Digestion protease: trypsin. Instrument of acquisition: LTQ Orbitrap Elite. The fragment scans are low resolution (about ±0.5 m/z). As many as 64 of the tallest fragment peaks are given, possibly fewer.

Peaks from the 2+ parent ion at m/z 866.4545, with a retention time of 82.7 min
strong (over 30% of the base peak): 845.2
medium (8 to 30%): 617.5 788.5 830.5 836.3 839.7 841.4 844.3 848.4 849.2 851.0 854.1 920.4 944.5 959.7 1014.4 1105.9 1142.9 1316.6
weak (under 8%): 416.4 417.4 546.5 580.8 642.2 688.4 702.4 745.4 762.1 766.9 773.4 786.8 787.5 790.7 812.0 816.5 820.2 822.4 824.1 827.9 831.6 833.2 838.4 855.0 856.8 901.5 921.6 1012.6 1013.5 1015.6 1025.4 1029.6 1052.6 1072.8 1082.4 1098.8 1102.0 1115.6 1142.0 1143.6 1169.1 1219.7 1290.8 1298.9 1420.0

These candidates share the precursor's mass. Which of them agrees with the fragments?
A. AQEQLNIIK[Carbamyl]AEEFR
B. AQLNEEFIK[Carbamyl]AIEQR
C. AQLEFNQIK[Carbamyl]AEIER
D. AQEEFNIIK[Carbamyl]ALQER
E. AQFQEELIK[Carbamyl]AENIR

AQLEFNQIK[Carbamyl]AEIER, candidate C. Series b and y, matched ions: 4 for A, 4 for B, 14 for C, 5 for D and 4 for E.

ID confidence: probable
Assignments: y_6 = 788.5; y_5 = 617.5; b_8 = 944.5; y_8 = 1029.6; b_9-NH3 = 1098.8; b_9 = 1115.6; y_4 = 546.5; y_10 = 1290.8; y_8-NH3 = 1012.6; y_7 = 901.5